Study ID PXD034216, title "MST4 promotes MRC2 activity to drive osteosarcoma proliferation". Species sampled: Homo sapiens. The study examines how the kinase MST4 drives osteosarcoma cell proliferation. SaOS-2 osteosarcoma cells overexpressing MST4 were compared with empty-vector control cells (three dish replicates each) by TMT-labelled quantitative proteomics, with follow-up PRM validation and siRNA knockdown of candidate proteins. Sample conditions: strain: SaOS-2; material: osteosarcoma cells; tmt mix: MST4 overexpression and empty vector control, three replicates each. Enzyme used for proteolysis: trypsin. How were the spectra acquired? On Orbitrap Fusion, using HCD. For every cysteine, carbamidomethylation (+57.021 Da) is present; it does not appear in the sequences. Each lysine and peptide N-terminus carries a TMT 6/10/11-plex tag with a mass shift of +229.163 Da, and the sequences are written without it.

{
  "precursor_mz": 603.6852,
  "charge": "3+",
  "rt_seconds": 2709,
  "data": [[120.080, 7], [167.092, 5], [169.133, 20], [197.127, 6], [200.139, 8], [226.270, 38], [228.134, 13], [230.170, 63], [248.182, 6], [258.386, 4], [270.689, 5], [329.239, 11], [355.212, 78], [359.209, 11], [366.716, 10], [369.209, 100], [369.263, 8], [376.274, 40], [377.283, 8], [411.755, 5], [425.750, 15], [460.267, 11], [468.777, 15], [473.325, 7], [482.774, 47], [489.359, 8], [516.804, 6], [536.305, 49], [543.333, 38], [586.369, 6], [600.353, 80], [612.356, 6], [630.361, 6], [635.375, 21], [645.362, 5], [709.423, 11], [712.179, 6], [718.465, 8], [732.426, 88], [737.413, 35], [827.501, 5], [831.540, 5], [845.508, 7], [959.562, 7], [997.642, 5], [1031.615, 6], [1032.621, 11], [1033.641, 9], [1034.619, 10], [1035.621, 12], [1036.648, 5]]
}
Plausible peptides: {"VVDGHLNLPVCK": "firm"}
Mass error: -2.6 ppm
From protein: General transcription factor 3C polypeptide 1 (GTF3C1, Q12789)
Observed mass: 1808.034 Da
Residues the ladder does not order: V2-D3
Identified fragments: int(PV-CO) = 169.133; int(PV) = 197.127; int(LN-CO) = 200.139; int(LN) = 228.134; tag ion = 230.170; b1 = 329.239; y4 2+ = 366.716; b5 2+ = 369.209; y1 = 376.274; b6 2+ = 425.750; b7 2+ = 482.774; y2 = 536.305; b3 = 543.333; b4 = 600.353; y3 = 635.375; a5 = 709.423; y4 = 732.426; b5 = 737.413; y5 = 845.508; y6 = 959.562